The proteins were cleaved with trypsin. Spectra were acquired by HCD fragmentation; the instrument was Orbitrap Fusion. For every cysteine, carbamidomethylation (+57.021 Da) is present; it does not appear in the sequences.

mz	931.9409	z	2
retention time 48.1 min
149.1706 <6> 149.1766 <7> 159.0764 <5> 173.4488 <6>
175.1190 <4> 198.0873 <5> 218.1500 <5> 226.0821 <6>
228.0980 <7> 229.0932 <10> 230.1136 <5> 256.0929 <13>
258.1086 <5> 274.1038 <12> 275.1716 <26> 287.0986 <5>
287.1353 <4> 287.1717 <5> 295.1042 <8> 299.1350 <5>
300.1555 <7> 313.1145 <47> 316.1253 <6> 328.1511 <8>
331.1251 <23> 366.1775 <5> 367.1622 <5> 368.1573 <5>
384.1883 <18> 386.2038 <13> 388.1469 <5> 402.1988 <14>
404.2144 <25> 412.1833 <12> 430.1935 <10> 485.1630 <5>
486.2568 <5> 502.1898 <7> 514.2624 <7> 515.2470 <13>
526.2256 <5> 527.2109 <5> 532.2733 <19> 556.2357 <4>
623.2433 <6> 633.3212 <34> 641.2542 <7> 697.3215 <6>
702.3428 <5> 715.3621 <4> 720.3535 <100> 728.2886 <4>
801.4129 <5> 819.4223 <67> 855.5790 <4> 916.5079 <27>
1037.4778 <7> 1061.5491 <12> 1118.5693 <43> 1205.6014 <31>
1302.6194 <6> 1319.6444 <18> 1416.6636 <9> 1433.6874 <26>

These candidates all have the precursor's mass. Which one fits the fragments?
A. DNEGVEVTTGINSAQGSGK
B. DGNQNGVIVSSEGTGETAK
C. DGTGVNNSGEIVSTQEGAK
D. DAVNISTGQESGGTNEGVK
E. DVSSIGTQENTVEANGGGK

C, i.e. DGTGVNNSGEIVSTQEGAK. Match counts for b and y ions: 0 for A, 2 for B, 15 for C, 0 for D and 0 for E.

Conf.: 99%
Peak assignments: internal GT at 159.0764, y2 at 218.1500, internal NN at 229.0932, internal TQ at 230.1136, b3-H2O at 256.0929, internal QE at 258.1086, b3 at 274.1038, y3 at 275.1716, internal GEI at 300.1555, b4-H2O at 313.1145, internal NNS at 316.1253, b4 at 331.1251, y4-H2O at 386.2038, internal NSGE at 388.1469, a5 at 402.1988, y4 at 404.2144, b5-H2O at 412.1833, b5 at 430.1935, y5-H2O at 514.2624, y5-NH3 at 515.2470, b6-H2O at 526.2256, b6-NH3 at 527.2109, y5 at 532.2733, y6 at 633.3212, b7-NH3 at 641.2542, y7-H2O at 702.3428, y7 at 720.3535, b8-NH3 at 728.2886, y8-H2O at 801.4129, y8 at 819.4223, y10 at 1061.5491, y11 at 1118.5693, y12 at 1205.6014, y13-NH3 at 1302.6194, y13 at 1319.6444, y14-NH3 at 1416.6636, y14 at 1433.6874